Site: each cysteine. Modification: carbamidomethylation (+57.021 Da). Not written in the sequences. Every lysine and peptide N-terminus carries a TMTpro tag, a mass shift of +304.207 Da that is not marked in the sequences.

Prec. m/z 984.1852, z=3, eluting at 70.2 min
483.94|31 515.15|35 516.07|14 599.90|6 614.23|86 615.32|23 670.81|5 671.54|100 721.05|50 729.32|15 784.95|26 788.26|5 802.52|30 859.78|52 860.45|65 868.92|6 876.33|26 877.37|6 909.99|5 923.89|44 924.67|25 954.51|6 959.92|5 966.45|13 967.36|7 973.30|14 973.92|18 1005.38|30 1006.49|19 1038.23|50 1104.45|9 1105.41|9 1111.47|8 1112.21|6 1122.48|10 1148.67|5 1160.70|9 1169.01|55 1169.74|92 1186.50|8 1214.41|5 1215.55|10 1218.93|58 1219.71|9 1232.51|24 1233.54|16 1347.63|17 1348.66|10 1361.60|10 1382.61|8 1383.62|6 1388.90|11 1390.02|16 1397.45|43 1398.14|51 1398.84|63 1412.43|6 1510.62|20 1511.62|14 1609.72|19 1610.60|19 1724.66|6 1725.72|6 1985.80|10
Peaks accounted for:
515.15	y5
614.23	y6
729.32	y7
876.33	y8
1005.38	y9
1104.45	y10
1232.51	y11
1347.63	y12
1510.62	y13
1609.72	y14
1724.66	y15
966.45	b3
483.94	b3++
671.54	b6++
721.05	b7++
802.52	b8++
860.45	b9++
923.89	b10++
973.92	b11++
1038.23	b12++
1111.47	b13++
1169.01	b14++
1218.93	b15++
1388.90	b19++
1214.41	y11-H2O
516.07	y5 iso1
615.32	y6 iso1
877.37	y8 iso1
967.36	b3 iso1
1006.49	y9 iso1
1233.54	y11 iso1
1348.66	y12 iso1
1511.62	y13 iso1
1610.60	y14 iso1
1725.72	y15 iso1
Best hit: KTQPYDVYDQVEFDVPVGSR
Estimated confidence: confident
Calculated mass: 2949.5369 Da | Mass error: -1.1 ppm | Explained intensity: 64% | Backbone bonds with an ion: 13 of 19 | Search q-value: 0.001 | Measured neutral mass: 2949.534 Da

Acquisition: The sample comes from Homo sapiens. For digestion, trypsin was used. Data were collected with CID fragmentation on Orbitrap Fusion Lumos. Fragment tolerance: 0.5 m/z.